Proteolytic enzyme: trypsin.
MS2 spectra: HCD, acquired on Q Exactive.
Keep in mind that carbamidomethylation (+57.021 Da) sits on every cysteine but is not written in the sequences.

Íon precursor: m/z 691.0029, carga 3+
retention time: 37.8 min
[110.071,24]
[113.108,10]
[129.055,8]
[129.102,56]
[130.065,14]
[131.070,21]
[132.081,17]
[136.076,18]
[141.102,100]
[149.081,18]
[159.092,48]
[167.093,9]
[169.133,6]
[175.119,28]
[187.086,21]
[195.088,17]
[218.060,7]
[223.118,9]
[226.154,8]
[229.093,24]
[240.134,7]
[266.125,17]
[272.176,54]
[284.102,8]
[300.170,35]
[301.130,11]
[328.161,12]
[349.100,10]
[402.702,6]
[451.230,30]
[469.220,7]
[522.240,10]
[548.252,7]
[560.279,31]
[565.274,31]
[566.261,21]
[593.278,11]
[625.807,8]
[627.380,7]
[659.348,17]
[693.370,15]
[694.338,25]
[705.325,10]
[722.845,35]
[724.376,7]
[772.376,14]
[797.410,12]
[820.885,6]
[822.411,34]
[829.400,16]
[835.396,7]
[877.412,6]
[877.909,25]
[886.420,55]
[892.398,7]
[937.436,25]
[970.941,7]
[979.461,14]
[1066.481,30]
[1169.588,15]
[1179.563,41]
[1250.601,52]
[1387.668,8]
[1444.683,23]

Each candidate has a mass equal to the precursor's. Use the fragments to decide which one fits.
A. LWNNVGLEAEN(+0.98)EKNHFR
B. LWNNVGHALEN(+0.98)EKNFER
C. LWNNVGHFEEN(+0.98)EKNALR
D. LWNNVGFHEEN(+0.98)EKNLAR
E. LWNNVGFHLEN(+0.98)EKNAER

B. The matched b and y ions number 10 for A, 20 for B, 13 for C, 10 for D and 10 for E.

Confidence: very strong, 99%
Peak assignments: {"175.119": "y1", "451.230": "y3", "565.274": "y4", "693.370": "y5", "822.411": "y6", "937.436": "y7", "469.220": "y7++", "1066.481": "y8", "1179.563": "y9", "1250.601": "y10", "625.807": "y10++", "1387.668": "y11", "694.338": "y11++", "1444.683": "y12", "722.845": "y12++", "772.376": "y13++", "829.400": "y14++", "886.420": "y15++", "979.461": "y16++", "300.170": "b2", "548.252": "y4-NH3", "402.702": "y6-H2O++", "820.885": "y14-NH3++", "877.412": "y15-H2O++", "877.909": "y15-NH3++", "970.941": "y16-NH3++", "272.176": "a2", "167.093": "int(GH-CO)", "195.088": "int(GH)", "229.093": "int(NN)", "266.125": "int(GHA)", "301.130": "int(WN)", "328.161": "int(NNV)", "110.071": "imm H", "159.092": "imm W"}